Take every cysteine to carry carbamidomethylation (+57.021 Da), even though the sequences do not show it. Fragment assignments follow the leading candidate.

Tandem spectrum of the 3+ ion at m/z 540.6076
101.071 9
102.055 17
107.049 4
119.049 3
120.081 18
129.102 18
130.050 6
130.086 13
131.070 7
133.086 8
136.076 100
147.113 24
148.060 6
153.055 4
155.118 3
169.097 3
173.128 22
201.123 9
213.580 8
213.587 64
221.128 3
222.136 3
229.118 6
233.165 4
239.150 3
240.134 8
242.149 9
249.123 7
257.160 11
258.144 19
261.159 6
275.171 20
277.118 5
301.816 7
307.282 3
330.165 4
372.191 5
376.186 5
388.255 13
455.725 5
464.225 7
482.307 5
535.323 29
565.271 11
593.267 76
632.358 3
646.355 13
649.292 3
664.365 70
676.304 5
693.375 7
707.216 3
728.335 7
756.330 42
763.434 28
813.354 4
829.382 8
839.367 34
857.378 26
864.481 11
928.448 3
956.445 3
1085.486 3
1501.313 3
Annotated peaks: 136.076 is immonium Y, 593.267 is b5, 664.365 is y5, 756.330 is b6, 839.367 is b7-H2O, 535.323 is y4, 763.434 is y6, 857.378 is b7, 147.113 is y1, 173.128 is TV-CO internal, 275.171 is y2, 258.144 is y2-NH3, 120.081 is immonium F, 129.102 is y1-H2O, 102.055 is immonium E, 646.355 is y5-H2O, 388.255 is y3, 130.086 is y1-NH3, 864.481 is y7, 565.271 is a5, 257.160 is y2-H2O, 242.149 is LQ internal, 201.123 is TV internal, 101.071 is immonium Q, 829.382 is a7, 464.225 is b4, 249.123 is EF-CO internal, 728.335 is a6, 229.118 is VE internal, 261.159 is FL internal, 376.186 is VEF internal, 277.118 is EF internal, 233.165 is FL-CO internal, 330.165 is TVE internal, 956.445 is b8, 1085.486 is b9, 928.448 is a8
Candidate sequences:
1) YRGSEYTVEFLQK, 99%
PTMs: none; Calculated monoisotopic mass: 1618.7991 Da; Explained intensity: 79%; Bonds covered: 9 of 12; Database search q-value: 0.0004; From protein: Nitrogen regulatory protein P-II (glnB, Q55247); Location: 46-58; Neutral mass: 1618.801 Da

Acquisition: The sample originates from Synechocystis sp. PCC 6803. The sample: strain: PCC 6803; material: cells; genotype: wild type with plasmid pVZ322S expressing Chr1_116115-3xFLAG; treatment: bait: Chr1_116115-3xFLAG; time: 24 h after rhamnose induction; medium: CD medium (high-density cultivation); extract: anti-FLAG co-immunoprecipitation eluate. Proteins were proteolysed with trypsin. The measurements were made on Q Exactive HF. Peaks come from MaxQuant's processed lists, in which most multiply charged fragments are given as 1+.